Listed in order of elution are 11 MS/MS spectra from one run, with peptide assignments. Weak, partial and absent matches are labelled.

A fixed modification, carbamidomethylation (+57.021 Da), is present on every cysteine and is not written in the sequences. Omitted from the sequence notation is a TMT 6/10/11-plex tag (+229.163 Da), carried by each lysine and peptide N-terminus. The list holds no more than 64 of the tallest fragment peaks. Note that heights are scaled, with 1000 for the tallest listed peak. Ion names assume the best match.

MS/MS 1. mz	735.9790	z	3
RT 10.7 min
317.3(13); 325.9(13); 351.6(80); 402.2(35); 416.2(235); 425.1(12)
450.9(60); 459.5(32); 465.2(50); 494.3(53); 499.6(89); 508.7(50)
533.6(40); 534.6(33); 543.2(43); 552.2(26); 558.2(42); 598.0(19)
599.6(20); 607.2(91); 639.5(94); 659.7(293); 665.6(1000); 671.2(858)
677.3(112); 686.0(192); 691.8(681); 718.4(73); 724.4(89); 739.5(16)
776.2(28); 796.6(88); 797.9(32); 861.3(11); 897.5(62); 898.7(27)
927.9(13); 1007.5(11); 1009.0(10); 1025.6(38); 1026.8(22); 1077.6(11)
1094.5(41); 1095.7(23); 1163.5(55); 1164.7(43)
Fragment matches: 317.3 = b1, 671.2 = y12-H2O 2+, 718.4 = b5, 796.6 = y8, 897.5 = y9, 1025.6 = y10, 1094.5 = y11-H3PO4, 1163.5 = b8-H2O, 1164.7 = b8-H2O M+1
ID: SRTGSES(+79.97)S(+79.97)QTGTSTTSSR (30%); alternatively SRTGS(+79.97)ESS(+79.97)QTGTSTTSSR (10%); alternatively SRTGS(+79.97)ES(+79.97)SQTGTSTTSSR (5%)
The doubt is over which residue is modified.

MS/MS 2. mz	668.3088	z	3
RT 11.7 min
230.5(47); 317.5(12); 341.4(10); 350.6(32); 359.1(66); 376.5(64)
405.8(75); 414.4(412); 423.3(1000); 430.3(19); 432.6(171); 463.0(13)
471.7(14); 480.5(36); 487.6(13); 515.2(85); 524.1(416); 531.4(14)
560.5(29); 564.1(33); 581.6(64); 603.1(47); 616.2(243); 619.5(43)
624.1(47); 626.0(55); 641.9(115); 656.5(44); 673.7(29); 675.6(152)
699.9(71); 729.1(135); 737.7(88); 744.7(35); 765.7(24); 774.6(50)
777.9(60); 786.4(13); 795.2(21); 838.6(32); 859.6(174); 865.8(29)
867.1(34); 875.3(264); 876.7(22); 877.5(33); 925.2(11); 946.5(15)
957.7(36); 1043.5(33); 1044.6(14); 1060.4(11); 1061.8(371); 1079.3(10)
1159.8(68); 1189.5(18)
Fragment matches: 317.5 = b1, 359.1 = y4 2+, 376.5 = y1, 414.4 = b2-H2O, 423.3 = y5 2+, 432.6 = b2, 480.5 = y6 2+, 515.2 = y7-H2O 2+, 524.1 = y7 2+, 560.5 = b3, 581.6 = y8 2+, 616.2 = y9-H3PO4 2+, 619.5 = y3, 673.7 = y10-H3PO4 2+, 675.6 = b4, 737.7 = y11-H3PO4 2+, 744.7 = b5-H3PO4, 765.7 = b12-H3PO4 2+, 795.2 = y12-H3PO4 2+, 859.6 = b6-H3PO4, 957.7 = b6, 1061.8 = b8-H3PO4, 1159.8 = b8
ID: SDQDS(+79.97)DSDQPSRK (90%); alternatively SDQDSDS(+79.97)DQPSRK (5%)
The doubt is over which residue is modified.
Formula: C71[13C]8H130N21[15N]2O35P
Calculated mass: 2001.9046 Da
Protein's organism: Homo sapiens
Order taken from the database: S11-R12

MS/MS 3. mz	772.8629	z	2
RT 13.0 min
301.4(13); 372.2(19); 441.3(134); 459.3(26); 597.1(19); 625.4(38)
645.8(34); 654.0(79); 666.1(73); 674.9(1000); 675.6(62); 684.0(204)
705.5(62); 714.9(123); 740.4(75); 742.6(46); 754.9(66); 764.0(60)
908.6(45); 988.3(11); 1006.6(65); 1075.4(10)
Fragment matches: 301.4 = b1, 441.3 = b3-H3PO4, 705.5 = b5-H3PO4, 742.6 = y6, 764.0 = prec-H2O 2+, 908.6 = y8-H3PO4, 1006.6 = y8
ID: AAS(+79.97)PS(+79.97)PQSVRR (70%); alternatively AAS(+79.97)PSPQS(+79.97)VRR (15%); alternatively AASPS(+79.97)PQS(+79.97)VRR (10%)
The doubt is over which residue is modified.
Protein's organism: Homo sapiens

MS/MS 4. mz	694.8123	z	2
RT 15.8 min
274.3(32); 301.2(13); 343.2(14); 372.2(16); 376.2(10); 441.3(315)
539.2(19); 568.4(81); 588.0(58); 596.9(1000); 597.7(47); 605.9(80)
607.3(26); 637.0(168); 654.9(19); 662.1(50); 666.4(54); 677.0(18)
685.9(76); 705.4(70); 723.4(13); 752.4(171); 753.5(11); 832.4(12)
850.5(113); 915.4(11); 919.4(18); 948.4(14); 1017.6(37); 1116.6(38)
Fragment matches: 274.3 = y2, 343.2 = y3-H3PO4, 441.3 = y3 or b3-H3PO4, 568.4 = y5-H3PO4, 666.4 = y5, 685.9 = prec-H2O 2+, 705.4 = b5-H2O, 723.4 = b5, 752.4 = y7-H3PO4, 753.5 = y7-H3PO4 M+1, 850.5 = y7 or b7-H3PO4, 919.4 = y8-H3PO4, 1017.6 = b8-H3PO4, 1116.6 = b9-H3PO4
ID: AAS(+79.97)PSPQS(+79.97)VR (85%); alternatively AAS(+79.97)PS(+79.97)PQSVR (15%)
The doubt is over which residue is modified.
Formula: C49[13C]4H92N15[15N]O23P2
Calculated mass: 1387.6101 Da
Protein's organism: Homo sapiens
Order taken from the database: A1-S5, P6-S8, V9-R10

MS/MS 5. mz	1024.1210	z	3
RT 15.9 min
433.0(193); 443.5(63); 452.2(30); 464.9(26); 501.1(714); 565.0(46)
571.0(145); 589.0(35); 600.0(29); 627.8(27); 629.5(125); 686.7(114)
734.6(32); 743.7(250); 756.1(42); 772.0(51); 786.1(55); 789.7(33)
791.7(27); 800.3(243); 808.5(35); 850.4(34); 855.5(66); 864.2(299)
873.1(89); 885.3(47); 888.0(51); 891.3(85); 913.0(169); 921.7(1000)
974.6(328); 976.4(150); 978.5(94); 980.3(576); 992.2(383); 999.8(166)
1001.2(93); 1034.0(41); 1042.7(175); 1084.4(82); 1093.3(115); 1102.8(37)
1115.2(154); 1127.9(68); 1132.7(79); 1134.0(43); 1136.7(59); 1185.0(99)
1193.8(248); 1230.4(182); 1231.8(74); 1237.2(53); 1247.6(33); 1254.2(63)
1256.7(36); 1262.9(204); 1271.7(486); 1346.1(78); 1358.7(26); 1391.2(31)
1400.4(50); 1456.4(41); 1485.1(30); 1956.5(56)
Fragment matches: 800.3 = y6, 978.5 = b14 2+, 999.8 = b6, 1132.7 = y10-H3PO4, 1230.4 = y10 or y21-H3PO4 2+, 1247.6 = y11-H3PO4, 1256.7 = b8, 1485.1 = b10
ID: RQLQEDQENNLQDNQTSNSS(+79.97)PCR (75%); alternatively RQLQEDQENNLQDNQTSNS(+79.97)SPCR (15%); alternatively RQLQEDQENNLQDNQTS(+79.97)NSSPCR (5%)
The doubt is over which residue is modified.
Protein's organism: Homo sapiens

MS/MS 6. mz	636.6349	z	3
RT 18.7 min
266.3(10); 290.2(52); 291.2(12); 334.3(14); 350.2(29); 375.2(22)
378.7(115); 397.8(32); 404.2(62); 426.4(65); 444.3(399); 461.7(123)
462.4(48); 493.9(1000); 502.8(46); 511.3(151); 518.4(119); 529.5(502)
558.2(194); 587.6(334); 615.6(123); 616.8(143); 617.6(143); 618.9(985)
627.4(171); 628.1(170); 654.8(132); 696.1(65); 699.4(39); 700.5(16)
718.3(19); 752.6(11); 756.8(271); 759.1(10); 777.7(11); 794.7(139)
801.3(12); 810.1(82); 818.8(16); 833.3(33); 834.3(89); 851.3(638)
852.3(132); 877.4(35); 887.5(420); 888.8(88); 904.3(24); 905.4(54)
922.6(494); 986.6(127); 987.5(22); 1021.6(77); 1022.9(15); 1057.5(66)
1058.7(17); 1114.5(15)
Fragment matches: 290.2 = y2, 397.8 = y6 2+, 404.2 = y3, 426.4 = y7 2+, 444.3 = b7 2+, 461.7 = y8 2+, 493.9 = b8 2+, 511.3 = y9 2+, 518.4 = y4, 529.5 = b9 2+, 558.2 = b10 2+, 696.1 = b12 2+, 699.4 = b5, 700.5 = b5 M+1, 794.7 = y6, 810.1 = b14 2+, 833.3 = y7-H2O, 834.3 = y7-NH3, 851.3 = y7, 852.3 = y7 M+1, 887.5 = b7, 905.4 = y8-NH3, 922.6 = y8, 986.6 = b8, 987.5 = b8 M+1, 1021.6 = y9, 1057.5 = b9, 1058.7 = b9 M+1
ID: NIGNAGMVAGM(+15.99)ENNDR (99%)
Formula: C72[13C]4H127N24[15N]O28S2
Calculated mass: 1906.8828 Da
Protein's organism: Homo sapiens
Order taken from the database: N1-A5, G6-M7, M11-E12, D15-R16

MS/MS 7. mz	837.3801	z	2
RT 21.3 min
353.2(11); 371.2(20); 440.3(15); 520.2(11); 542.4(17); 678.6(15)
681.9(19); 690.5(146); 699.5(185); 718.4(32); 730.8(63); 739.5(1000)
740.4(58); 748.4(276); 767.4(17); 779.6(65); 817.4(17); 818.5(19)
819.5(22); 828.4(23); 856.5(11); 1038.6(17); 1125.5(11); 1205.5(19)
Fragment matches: 1205.5 = b10-H3PO4
ID: DMGS(+79.97)RDSASSVPR (35%); alternatively DMGSRDSASS(+79.97)VPR (20%)
The doubt is over which residue is modified.

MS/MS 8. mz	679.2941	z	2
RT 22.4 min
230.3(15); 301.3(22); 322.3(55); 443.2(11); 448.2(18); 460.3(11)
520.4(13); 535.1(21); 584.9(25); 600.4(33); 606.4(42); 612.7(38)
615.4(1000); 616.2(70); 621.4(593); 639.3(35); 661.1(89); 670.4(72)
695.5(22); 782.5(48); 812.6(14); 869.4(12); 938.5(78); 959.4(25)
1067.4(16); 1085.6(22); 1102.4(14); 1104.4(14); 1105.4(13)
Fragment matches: 301.3 = b1, 322.3 = y2, 670.4 = prec-H2O 2+, 695.5 = b4, 782.5 = b5, 812.6 = y7-H3PO4, 869.4 = b6, 938.5 = b7-H3PO4, 959.4 = y8-H3PO4, 1085.6 = b8-H3PO4
ID: AFSCSSS(+79.97)FR (85%)
Formula: C52[13C]4H86N14[15N]O20PS
Calculated mass: 1356.5736 Da
Order taken from the database: F2-C4, F8-R9

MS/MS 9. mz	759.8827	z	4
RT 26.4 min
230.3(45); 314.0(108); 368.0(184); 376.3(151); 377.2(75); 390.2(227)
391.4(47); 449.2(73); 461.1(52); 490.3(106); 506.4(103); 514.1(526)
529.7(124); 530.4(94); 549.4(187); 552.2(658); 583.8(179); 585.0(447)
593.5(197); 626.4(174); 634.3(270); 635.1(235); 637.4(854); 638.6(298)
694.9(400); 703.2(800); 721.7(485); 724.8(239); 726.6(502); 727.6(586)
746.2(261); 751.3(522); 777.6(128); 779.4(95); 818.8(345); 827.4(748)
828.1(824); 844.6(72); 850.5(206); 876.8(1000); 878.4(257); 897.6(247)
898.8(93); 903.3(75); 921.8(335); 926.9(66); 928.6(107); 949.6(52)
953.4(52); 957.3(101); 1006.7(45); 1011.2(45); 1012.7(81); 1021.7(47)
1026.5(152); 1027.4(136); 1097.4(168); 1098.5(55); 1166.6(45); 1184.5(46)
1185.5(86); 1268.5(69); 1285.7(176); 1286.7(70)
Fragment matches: 376.3 = y1, 490.3 = b2, 549.4 = b7 2+, 585.0 = y13 3+, 637.4 = b3, 777.6 = y11 2+, 827.4 = b13 2+, 828.1 = y12 2+, 876.8 = y13 2+, 897.6 = b5 or b15-H3PO4 2+, 898.8 = y5, 921.8 = y15-H3PO4 2+, 926.9 = y14 2+, 957.3 = y16-H3PO4 2+, 1021.7 = y17-H3PO4 2+, 1026.5 = b6, 1097.4 = b7, 1098.5 = b7 M+1, 1166.6 = b8-H2O, 1184.5 = b8, 1285.7 = b9 or y9-H3PO4
ID: EMFPYEASTPTGIS(+79.97)ASCRRPIK (45%); alternatively EMFPYEASTPTGISAS(+79.97)CRRPIK (45%); alternatively EMFPYEASTPT(+79.97)GISASCRRPIK (10%)
The doubt is over which residue is modified.
Protein's organism: Homo sapiens

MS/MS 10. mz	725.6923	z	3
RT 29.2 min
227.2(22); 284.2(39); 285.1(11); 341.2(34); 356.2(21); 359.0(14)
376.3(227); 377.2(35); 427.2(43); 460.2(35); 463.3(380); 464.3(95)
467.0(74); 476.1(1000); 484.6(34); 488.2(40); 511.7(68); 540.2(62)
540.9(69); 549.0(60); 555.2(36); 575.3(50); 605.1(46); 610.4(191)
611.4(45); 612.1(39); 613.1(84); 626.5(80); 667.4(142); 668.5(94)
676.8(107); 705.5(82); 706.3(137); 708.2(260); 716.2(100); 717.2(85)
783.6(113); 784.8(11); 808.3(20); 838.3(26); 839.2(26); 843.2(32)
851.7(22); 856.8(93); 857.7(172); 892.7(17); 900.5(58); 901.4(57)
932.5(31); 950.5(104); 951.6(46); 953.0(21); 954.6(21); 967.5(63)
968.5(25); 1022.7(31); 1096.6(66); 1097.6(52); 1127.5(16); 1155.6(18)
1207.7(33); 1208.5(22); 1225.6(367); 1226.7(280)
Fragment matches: 376.3 = y1, 377.2 = y1 M+1, 463.3 = y2, 464.3 = y2 M+1, 476.1 = y7 2+, 549.0 = b7 2+, 610.4 = y3, 613.1 = b8 2+ or b9-H3PO4 2+, 626.5 = b4-H3PO4, 667.4 = y4, 783.6 = b12 2+, 851.7 = b14-H3PO4 2+, 856.8 = b13 2+, 900.5 = b14 2+, 932.5 = y7-H2O, 950.5 = y7 or b6-NH3, 967.5 = b6, 968.5 = b6 M+1, 1096.6 = b7, 1097.6 = b7 M+1, 1127.5 = b8-H3PO4, 1225.6 = b8, 1226.7 = b8 M+1
ID: TLS(+79.97)INEEEPEGGFSK (80%); alternatively T(+79.97)LSINEEEPEGGFSK (15%)
The doubt is over which residue is modified.
Protein's organism: Homo sapiens

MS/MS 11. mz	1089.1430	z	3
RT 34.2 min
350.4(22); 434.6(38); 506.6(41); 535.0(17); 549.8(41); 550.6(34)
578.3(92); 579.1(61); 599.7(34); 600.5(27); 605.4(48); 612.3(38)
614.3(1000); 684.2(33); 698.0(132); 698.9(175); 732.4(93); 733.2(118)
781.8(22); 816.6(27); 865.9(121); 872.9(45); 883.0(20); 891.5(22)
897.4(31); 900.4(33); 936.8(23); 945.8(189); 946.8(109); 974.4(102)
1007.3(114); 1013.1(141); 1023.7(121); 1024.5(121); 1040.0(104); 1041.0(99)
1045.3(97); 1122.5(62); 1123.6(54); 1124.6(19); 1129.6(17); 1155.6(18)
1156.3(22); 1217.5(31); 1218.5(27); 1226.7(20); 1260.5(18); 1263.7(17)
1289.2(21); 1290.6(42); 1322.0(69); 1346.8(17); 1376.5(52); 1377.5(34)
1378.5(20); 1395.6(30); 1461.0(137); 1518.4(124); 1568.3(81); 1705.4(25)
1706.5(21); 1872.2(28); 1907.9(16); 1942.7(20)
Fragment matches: 350.4 = b4 2+, 434.6 = b6 2+, 506.6 = b8 2+, 549.8 = b9 2+, 578.3 = b10 2+, 612.3 = b3, 614.3 = b11 2+, 698.0 = b13 2+, 732.4 = b14-H3PO4 2+, 781.8 = b14 2+, 816.6 = b16-H3PO4 2+, 865.9 = b16 2+, 945.8 = b17 2+, 1007.3 = y9-H2O, 1023.7 = b19-H3PO4 2+, 1122.5 = y10, 1123.6 = y10 M+1, 1226.7 = b11, 1376.5 = y12, 1377.5 = y12 M+1, 1518.4 = b28-H3PO4 2+ or y13-H2O, 1942.7 = y17
ID: RLLSPAGSSGAPAS(+79.97)PACSS(+79.97)PPSSEFMDVN (70%); alternatively RLLSPAGSSGAPAS(+79.97)PACSSPPSS(+79.97)EFMDVN (10%); alternatively RLLSPAGSSGAPAS(+79.97)PACSSPPS(+79.97)SEFMDVN (10%); alternatively RLLSPAGSSGAPAS(+79.97)PACS(+79.97)SPPSSEFMDVN (5%)
The doubt is over which residue is modified.
Protein's organism: Homo sapiens

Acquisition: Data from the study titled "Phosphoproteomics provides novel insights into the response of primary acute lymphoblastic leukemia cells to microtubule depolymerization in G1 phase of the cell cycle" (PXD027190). The material is from Homo sapiens. The study asks which protein expression and phosphorylation changes follow microtubule depolymerization by vincristine in G1-phase primary acute lymphoblastic leukemia cells. Elutriated G1 cells were treated with vehicle or vincristine for 12 h, with or without palbociclib pretreatment to block death induction, in biological triplicate and measured by TMT-multiplexed phosphoproteomics and total proteomics. Experimental condition: strain: ALL-5 primary acute lymphoblastic leukemia cells; material: cells (G1 phase, elutriated); health: acute lymphoblastic leukemia; medium: Iscove's Modified Dulbecco's Medium with supplements; extract: phosphopeptide enriched (TiO2 and Fe-NTA). The enzyme used for digestion was trypsin. Spectra from Orbitrap Fusion Lumos. Fragment masses are of low resolution, good to about 0.5 m/z.